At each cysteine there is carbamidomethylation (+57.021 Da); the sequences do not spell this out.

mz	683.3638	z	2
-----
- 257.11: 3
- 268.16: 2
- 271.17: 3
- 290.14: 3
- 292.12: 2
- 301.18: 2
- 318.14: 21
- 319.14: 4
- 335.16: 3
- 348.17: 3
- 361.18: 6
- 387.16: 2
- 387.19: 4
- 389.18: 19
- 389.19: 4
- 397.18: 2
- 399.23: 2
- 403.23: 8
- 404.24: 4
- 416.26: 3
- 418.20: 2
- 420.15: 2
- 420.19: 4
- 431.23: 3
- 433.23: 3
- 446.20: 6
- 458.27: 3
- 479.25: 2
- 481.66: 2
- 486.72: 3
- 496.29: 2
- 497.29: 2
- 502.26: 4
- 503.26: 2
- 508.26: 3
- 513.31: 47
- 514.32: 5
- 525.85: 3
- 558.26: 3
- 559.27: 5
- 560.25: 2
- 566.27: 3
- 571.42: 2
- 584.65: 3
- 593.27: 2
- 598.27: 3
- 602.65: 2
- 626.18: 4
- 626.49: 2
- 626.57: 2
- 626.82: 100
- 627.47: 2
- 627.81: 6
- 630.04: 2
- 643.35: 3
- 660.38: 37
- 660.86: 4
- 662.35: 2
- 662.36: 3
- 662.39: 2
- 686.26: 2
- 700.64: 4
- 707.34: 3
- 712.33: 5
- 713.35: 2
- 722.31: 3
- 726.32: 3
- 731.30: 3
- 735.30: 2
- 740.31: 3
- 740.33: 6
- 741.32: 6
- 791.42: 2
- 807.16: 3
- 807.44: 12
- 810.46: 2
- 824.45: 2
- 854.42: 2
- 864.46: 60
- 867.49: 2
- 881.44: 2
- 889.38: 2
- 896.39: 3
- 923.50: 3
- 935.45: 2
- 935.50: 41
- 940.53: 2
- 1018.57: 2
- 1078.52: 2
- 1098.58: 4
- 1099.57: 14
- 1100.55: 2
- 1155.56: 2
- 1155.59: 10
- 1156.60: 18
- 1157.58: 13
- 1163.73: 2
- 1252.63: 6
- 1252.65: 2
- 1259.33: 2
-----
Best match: IPGYAGFFPQLR
Assignment confidence: very strong, 99%
Mods: none
Elemental formula: C67H96N16O15
Theoretical neutral mass: 1364.7241 Da
Intensity explained: 61%
Observed mass: 1364.713 Da
Peptide ends: one end was not made by the enzyme
Assigned peaks: [(268.16, "b3"), (271.17, "y2-NH3"), (292.12, "internal GYA"), (318.14, "internal PGY"), (389.18, "internal PGYA"), (399.23, "y3-NH3"), (403.23, "a4"), (416.26, "y3"), (431.23, "b4"), (446.20, "internal PGYAG"), (496.29, "y4-NH3"), (502.26, "b5"), (513.31, "y4"), (559.27, "b6"), (626.82, "y11++"), (643.35, "y5-NH3"), (660.38, "y5"), (807.44, "y6"), (864.46, "y7"), (935.50, "y8"), (1078.52, "b10"), (1098.58, "y9"), (1155.59, "y10"), (1252.65, "y11")]

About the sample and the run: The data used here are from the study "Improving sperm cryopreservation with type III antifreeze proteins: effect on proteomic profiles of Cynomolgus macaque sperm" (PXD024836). The sample: organism: Macaca fascicularis; material: sperm. Proteins were digested with trypsin. Acquisition was done on timsTOF Pro.